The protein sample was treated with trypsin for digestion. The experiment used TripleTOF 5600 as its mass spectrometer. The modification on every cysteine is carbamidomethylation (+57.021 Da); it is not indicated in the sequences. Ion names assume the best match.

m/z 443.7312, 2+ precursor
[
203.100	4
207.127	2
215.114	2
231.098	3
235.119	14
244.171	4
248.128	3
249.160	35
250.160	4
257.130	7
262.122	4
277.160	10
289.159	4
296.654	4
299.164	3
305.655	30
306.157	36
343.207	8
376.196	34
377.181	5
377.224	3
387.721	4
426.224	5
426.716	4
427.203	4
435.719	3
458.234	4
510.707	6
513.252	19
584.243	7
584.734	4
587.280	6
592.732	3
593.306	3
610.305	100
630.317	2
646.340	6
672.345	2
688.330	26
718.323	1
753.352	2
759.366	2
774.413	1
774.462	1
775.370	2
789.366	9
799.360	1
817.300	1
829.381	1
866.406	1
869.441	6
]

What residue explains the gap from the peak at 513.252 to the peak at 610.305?
The difference is 97.053, which corresponds to proline (P), residue mass 97.053.

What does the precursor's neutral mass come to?
The neutral mass is 885.448 Da, from (m/z − 1.00728) × 2.

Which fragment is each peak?
289.159 = y3, 376.196 = y4, 513.252 = y5, 257.130 = y5(2+), 610.305 = y6, 305.655 = y6(2+), 215.114 = y2-NH3, 248.128 = y5-H2O(2+), 296.654 = y6-H2O(2+), 249.160 = a2, 235.119 = internal PH

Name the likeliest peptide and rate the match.
YLPHSGGR (highly likely)

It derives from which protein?
Small ribosomal subunit protein uS7 (GSONMT00046007001, A0A060YPJ2), residues 63 to 70; it is shared, with other genes numbering 7.